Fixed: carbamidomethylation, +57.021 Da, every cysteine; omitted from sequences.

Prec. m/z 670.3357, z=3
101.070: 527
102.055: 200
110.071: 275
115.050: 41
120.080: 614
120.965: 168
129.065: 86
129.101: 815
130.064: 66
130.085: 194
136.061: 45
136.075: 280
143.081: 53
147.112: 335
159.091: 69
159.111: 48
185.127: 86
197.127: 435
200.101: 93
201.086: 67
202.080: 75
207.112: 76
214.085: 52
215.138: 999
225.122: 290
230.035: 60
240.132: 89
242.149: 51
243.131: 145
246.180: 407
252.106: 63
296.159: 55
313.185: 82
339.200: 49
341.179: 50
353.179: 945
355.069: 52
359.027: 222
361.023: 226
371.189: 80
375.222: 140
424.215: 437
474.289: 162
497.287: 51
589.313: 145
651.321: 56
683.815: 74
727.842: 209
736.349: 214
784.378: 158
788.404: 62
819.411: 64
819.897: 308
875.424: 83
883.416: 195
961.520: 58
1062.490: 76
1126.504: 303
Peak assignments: imm Q 101.070, a1+ 102.055, imm F 120.080, y1-H2O+ 129.101, y1-NH3+ 130.085, y1+ 147.112, internal AL 185.127, internal QA 200.101, internal AE 201.086, a2+ 215.138, b2-H2O+ 225.122, internal IQ 242.149, b2+ 243.131, y2+ 246.180, internal IQA 313.185, b3-H2O+ 353.179, b3+ 371.189, y3+ 375.222, b4-H2O+ 424.215, y4+ 474.289, y5+ 589.313, y11-NH3++ 683.815, y12++ 727.842, y6+ 736.349, y13++ 784.378, y14++ 819.897, y15-NH3++ 875.424, y7+ 883.416, y9+ 1126.504
Leading candidate: EIQALAEKNEFM(ox)DVEVK - 99%
Modified residues: oxidation on M12; Formula: C87H141N21O31S; Error: +1.5 ppm; Backbone bonds with an ion: 12 of 16; Species: Vibrio cholerae

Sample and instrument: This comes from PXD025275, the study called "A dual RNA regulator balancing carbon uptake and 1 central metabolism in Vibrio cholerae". The sample material stems from Vibrio cholerae O1 biovar El Tor str. N16961. Recorded for this sample: material: cell lysate immunoprecipitate; genotype: wild type with empty vector control; treatment: anti-FLAG pull-down; medium: LB; time: mid-log phase. Digestion: trypsin. Acquisition details: instrument Q Exactive Plus, fragmentation HCD.